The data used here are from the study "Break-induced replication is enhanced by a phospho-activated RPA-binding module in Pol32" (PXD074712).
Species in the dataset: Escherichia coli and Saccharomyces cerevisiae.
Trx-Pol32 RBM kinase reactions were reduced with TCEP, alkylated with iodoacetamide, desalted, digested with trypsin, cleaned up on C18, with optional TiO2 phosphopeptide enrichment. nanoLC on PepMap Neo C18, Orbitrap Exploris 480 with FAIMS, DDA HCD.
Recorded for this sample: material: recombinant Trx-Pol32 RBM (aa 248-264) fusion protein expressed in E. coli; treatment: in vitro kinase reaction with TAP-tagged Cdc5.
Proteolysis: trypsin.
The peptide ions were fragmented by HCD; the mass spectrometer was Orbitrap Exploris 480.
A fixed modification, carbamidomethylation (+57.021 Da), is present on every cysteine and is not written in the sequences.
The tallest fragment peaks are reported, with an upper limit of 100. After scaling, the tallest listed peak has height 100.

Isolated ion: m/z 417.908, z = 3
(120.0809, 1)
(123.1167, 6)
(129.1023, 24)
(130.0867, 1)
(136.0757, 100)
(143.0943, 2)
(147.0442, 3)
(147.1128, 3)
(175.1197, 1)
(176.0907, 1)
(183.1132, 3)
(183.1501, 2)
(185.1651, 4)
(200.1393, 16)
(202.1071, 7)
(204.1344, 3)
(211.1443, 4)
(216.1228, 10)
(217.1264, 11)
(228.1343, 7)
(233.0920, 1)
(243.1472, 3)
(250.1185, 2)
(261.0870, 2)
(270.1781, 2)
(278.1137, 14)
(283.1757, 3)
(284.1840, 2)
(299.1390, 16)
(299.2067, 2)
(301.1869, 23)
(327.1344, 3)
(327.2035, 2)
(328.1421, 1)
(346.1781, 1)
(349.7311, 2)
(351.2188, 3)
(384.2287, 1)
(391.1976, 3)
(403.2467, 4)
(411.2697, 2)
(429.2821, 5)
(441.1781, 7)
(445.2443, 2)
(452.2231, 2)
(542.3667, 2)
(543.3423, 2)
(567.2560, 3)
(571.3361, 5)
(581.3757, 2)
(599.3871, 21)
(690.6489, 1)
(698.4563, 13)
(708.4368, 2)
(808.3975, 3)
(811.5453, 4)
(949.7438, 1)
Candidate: YYNLVGIKPGK, probability 99%
Modified residues: none | Calculated mass: 1250.7023 Da | Bonds covered: 9 of 10 | Residues whose order the peaks leave open: none
Ions assigned: 147.1128: y1, 204.1344: y2, 301.1869: y3, 429.2821: y4, 542.3667: y5, 599.3871: y6, 698.4563: y7, 349.7311: y7²⁺, 811.5453: y8, 327.1344: b2, 441.1781: b3, 129.1023: y1-H2O, 130.0867: y1-NH3, 283.1757: y3-H2O, 411.2697: y4-H2O, 299.1390: a2, 200.1393: int. NL-CO, 228.1343: int. NL, 250.1185: int. YN-CO, 278.1137: int. YN, 299.2067: int. GIK, 327.2035: int. NLV, 391.1976: int. YNL, 136.0757: imm. Y